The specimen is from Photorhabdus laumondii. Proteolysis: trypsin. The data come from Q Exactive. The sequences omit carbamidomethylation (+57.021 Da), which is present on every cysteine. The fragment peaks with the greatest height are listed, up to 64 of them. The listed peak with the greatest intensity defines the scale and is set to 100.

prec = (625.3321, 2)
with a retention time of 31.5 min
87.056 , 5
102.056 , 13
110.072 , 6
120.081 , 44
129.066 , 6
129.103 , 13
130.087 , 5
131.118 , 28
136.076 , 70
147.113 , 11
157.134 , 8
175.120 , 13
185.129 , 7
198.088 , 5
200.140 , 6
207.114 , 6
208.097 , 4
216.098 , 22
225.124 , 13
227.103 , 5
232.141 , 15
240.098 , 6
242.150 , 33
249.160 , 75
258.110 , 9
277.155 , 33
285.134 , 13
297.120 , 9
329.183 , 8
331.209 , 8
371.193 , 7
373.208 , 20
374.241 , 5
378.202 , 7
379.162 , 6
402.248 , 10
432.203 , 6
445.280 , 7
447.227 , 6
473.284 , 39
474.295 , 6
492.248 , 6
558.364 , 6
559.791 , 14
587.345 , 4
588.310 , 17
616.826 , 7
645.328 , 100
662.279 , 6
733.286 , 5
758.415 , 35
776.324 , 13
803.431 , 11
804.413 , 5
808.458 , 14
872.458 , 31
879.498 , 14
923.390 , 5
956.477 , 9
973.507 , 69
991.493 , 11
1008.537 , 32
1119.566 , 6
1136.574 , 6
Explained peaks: 175.120 is y1 +R | 232.141 is y2 +G | 331.209 is y3 +V | 402.248 is y4 +A | 473.284 is y5 +A | 588.310 is y6 +D | 645.328 is y7 +G | 758.415 is y8 +L | 872.458 is y9 +N | 973.507 is y10 +T | 1136.574 is y11 +Y | 277.155 is b2 +LY | 378.202 is b3 +T | 492.248 is b4 +N | 371.193 is y8-NH3++ | 956.477 is y10-NH3 | 559.791 is y11-H2O++ | 249.160 is a2 | 616.826 is precursor-NH3++ | 198.088 is internal TN-H2O | 216.098 is internal TN | 242.150 is internal AAV | 258.110 is internal DAA | 329.183 is internal TNL | 379.162 is internal YTN | 87.056 is imm(N) | 136.076 is imm(Y) | 474.295 is y5 M+1
Hits: {"LYTNLGDAAVGR": 0.99}
Modifications: none
Calculated mass: 1248.6463 Da
Mass error: +2.7 ppm
Share of listed intensity explained: 64%
Backbone bonds with an ion: 11 of 11
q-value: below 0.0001
From protein: Ribose-phosphate pyrophosphokinase (prs, Q7N590)
Taxon: Photorhabdus laumondii
Stretches of unproven order: none
Probable second peptide in the scan: FHFEGDESFNCEPEK, 3+, precursor 624.59. Ions: 147.113 is y1 | 285.134 is b2 | 373.208 is y3 | 432.203 is b3 | 662.279 is y5 | 733.286 is b6 | 776.324 is y6 | 923.390 is y7